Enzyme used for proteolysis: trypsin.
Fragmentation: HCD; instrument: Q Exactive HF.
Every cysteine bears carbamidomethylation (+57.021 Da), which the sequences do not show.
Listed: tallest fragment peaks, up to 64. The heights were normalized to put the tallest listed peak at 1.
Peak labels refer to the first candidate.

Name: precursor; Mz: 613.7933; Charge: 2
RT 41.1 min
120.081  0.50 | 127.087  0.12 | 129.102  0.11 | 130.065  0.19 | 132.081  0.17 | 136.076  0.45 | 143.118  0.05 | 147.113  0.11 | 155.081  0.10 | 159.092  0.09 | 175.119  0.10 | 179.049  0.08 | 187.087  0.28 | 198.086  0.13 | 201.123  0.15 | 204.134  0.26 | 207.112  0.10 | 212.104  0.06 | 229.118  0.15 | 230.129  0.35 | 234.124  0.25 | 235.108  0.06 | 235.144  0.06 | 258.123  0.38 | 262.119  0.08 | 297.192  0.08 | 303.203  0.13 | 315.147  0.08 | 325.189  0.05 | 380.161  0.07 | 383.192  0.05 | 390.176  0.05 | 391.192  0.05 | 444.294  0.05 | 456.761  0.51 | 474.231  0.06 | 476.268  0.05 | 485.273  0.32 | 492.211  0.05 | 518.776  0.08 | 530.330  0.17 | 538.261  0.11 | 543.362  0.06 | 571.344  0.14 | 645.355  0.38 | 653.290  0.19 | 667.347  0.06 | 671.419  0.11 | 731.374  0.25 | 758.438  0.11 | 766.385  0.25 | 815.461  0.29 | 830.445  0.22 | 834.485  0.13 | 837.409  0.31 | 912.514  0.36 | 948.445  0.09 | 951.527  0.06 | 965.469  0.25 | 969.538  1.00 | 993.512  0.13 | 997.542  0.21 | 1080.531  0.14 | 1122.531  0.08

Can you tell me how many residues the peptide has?
Peptide length = 10 residues.

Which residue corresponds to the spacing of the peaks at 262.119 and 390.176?
For a gap of 128.057, the match is glutamine (Q), with residue mass 128.059.

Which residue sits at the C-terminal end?
Arginine (R).

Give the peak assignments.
{"175.119": "y(1) +R", "391.192": "y(3) +TD", "538.261": "y(4) +F", "653.290": "y(5) +D", "837.409": "y(7) +AL", "965.469": "y(8) +Q", "262.119": "b(2) +NF", "390.176": "b(3) +Q", "948.445": "y(8)-NH3", "474.231": "y(8)-H2O 2+", "234.124": "a(2)", "120.081": "imm(F)"}

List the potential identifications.
NFQALDFTDR
ID confidence: 99%
Other contenders: -

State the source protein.
Uncharacterized protein (F2P81_025259, A0A6A4RLA4), residues 513 to 522 (not unique: other genes encoding it, 2).

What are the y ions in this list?
y1, y3, y4, y5, y7 and y8.

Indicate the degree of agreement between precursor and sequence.
With a calculated m/z of 613.7937, the error comes to -0.6 ppm.

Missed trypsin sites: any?
No missed sites.